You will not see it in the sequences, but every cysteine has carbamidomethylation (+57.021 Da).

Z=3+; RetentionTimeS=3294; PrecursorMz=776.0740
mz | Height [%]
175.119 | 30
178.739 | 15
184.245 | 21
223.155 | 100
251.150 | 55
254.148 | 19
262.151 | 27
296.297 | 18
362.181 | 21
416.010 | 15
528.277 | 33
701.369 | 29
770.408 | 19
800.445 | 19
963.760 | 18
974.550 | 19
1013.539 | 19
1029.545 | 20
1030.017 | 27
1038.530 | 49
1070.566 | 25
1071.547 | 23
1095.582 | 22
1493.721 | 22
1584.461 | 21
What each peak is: y1 +R 175.12 | y5 701.37 | y6 +V 800.45 | y8 +NV 1013.54 | y9 +G 1070.57 | y13 1493.72 | y18^2 1038.53 | b2 +HI 251.15 | y18-18^2 1029.55 | y18-17^2 1030.02 | b3-18 362.18 | a2 223.16 | precursor-17^3 770.41
Proposed peptide: HIEVQLLGDNHGNVVHLFER (confidence 90%)
Mass error: +1.0 ppm; Explained intensity: 63%; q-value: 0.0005; From protein: Pyruvate carboxylase (ASPBRDRAFT_127560, A0A1L9UI34); Protein positions: 250-269; Taxon: Aspergillus brasiliensis; Residues the ladder does not order: H1-I2, E3-L7, G8-H11, N13-V14, H16-E19

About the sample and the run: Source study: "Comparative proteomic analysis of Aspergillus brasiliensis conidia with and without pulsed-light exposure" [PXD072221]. Biological source: Aspergillus brasiliensis CBS 101740. Shotgun proteomics compared Aspergillus brasiliensis conidia exposed to a high-fluence pulsed-light treatment (xenon lamp) with untreated conidia, to assess molecular alterations such as oxidative damage. Four biological replicates per condition, label-free. Experimental condition: strain: CBS 101740; material: conidia; treatment: untreated control; dose: 0 J/cm2. The protein sample was treated with trypsin for digestion. Measured on Q Exactive HF.